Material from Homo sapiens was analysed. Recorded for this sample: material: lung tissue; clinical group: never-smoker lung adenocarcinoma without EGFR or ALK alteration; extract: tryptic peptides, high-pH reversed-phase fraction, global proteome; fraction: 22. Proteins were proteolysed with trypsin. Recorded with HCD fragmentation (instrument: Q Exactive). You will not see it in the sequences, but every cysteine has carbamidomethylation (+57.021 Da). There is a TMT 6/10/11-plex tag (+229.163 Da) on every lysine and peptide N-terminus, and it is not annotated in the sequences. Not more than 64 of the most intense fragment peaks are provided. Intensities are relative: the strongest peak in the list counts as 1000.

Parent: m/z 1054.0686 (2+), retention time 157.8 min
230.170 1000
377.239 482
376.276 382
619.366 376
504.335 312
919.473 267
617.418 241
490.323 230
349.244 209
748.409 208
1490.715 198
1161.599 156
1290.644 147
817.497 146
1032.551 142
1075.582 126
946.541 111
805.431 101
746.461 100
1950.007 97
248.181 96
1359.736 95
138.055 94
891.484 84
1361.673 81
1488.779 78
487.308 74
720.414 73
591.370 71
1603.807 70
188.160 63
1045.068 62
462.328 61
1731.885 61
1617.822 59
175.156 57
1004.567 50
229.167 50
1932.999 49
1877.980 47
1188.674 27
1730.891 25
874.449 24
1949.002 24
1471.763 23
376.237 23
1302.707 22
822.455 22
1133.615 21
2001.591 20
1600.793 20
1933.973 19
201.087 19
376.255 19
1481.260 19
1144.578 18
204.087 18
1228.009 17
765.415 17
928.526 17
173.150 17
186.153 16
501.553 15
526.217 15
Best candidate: FLEEGNLEEAEIQK - 0.99
Modifications: only the fixed ones
Formula: C88[13C]8H153N19[15N]2O31
Calculated monoisotopic mass: 2106.1250 Da
Precursor error: -1.1 ppm
Explained intensity: 86%
Protein match: Oxysterol-binding protein-related protein 3 (OSBPL3, Q9H4L5)
Residues whose order the peaks leave open: none
What each peak is: 376.28 y(1), 504.34 y(2), 617.42 y(3), 746.46 y(4), 817.50 y(5), 946.54 y(6), 1075.58 y(7), 1188.67 y(8), 1302.71 y(9), 1359.74 y(10), 1488.78 y(11), 1617.82 y(12), 1730.89 y(13), 377.24 b(1), 490.32 b(2), 619.37 b(3), 748.41 b(4), 805.43 b(5), 919.47 b(6), 1032.55 b(7), 1161.60 b(8), 1290.64 b(9), 1361.67 b(10), 1490.72 b(11), 1603.81 b(12), 487.31 y(2)-NH3, 928.53 y(6)-H2O, 1600.79 y(12)-NH3, 1144.58 b(8)-NH3, 349.24 a(1), 462.33 a(2), 591.37 a(3), 720.41 a(4), 891.48 a(6), 1004.57 a(7), 1045.07 p-H2O++, 201.09 int. EA, 230.17 whole tag